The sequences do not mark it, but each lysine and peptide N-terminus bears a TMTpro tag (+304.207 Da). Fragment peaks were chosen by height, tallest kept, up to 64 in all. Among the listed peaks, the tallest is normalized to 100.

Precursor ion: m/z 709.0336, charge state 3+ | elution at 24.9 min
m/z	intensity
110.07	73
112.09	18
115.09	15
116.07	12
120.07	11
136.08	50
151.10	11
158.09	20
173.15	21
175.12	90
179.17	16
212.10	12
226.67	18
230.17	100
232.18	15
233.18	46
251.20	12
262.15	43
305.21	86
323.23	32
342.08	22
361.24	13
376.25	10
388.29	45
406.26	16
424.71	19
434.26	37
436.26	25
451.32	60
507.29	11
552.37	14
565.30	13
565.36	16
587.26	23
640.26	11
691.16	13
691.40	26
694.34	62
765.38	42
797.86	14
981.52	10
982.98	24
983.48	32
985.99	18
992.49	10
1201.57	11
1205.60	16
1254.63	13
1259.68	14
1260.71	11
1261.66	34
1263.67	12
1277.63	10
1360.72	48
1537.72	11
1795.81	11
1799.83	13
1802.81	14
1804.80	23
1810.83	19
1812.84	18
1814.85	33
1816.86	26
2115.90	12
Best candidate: EMEAPGGPSEDRGGK - 99%
Modifications: only the fixed ones; Molecular formula: C76[13C]14H147N21[15N]4O31S; Calculated monoisotopic mass: 2124.0767 Da; Precursor mass error: +1.1 ppm; Cleavages seen: 8 of 14; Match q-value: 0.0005; Protein match: pre-mRNA 3' end processing protein WDR33 (WDR33, Q9C0J8); Observed mass: 2124.079 Da
Ion assignments:
mz,ion
112.09,immonium R-NH3
305.21,cleaved tag
361.24,y4++
406.26,a1+
434.26,b1+
451.32,y1+
565.30,b2+
565.36,y3+
694.34,b3+
765.38,b4+
1263.67,y10+
1360.72,y11+

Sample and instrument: The sample comes from Homo sapiens. Conditions of this sample: strain: LNCaP; material: nuclear lysate. Digestion protease: trypsin. Run on Orbitrap Exploris 480, fragmented with HCD.